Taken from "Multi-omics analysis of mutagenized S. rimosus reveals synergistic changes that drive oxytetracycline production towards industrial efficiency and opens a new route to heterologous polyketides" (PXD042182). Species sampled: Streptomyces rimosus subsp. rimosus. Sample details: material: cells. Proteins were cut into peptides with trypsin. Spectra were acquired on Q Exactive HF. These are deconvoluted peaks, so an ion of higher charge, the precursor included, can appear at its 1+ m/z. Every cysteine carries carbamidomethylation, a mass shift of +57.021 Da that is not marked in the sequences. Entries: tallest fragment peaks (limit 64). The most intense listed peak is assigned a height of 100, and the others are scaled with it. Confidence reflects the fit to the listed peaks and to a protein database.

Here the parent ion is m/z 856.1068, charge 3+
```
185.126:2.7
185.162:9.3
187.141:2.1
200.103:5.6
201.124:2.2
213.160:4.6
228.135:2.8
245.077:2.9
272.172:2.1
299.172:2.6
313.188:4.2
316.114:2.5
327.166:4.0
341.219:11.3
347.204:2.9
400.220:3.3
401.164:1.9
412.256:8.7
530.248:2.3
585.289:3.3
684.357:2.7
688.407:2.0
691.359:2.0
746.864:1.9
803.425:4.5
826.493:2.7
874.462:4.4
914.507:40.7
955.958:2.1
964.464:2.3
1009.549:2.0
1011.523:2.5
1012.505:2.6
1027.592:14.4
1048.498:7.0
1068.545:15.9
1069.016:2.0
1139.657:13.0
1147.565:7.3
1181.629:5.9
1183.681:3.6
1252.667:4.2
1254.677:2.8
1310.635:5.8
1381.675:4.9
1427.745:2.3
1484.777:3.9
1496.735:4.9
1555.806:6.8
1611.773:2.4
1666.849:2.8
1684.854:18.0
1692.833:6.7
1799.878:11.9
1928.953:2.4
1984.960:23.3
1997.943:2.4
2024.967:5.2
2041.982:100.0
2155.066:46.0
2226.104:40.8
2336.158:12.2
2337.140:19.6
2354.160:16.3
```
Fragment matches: internal-QA = 200.103, b2 = 213.160, internal-VQ = 228.135, internal-DE = 245.077, y2 = 272.172, internal-VQA = 299.172, internal-QAL = 313.188, internal-DEA = 316.114, b3 = 341.219, b4 = 412.256, y7 = 826.493, y17-17(2+) = 955.958, y17(2+) = 964.464, y9-17 = 1009.549, y10 = 1139.657, y11 = 1254.677, y13 = 1484.777, y14 = 1555.806, y15-18 = 1666.849, y15 = 1684.854, y16 = 1799.878, y18 = 1984.960, y19-17 = 2024.967, y19 = 2041.982, y20 = 2155.066, y21 = 2226.104, y22-18 = 2336.158, y22-17 = 2337.140, y22 = 2354.160
Best hit: LVQALGGQDEATEDIAESTPIRPR
ID confidence: secure, 99%
Modifications: none
Share of listed intensity explained: 67%
Cleavages seen: 14 of 23
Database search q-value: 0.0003
Protein match: Bifunctional (P)ppGpp synthase/hydrolase relA (relA2, A0ABY3ZFJ8)
Position in protein: 656-679
Residues the ladder does not order: L1-V2, T12-E13, I15-E17, S18-R22, P23-R24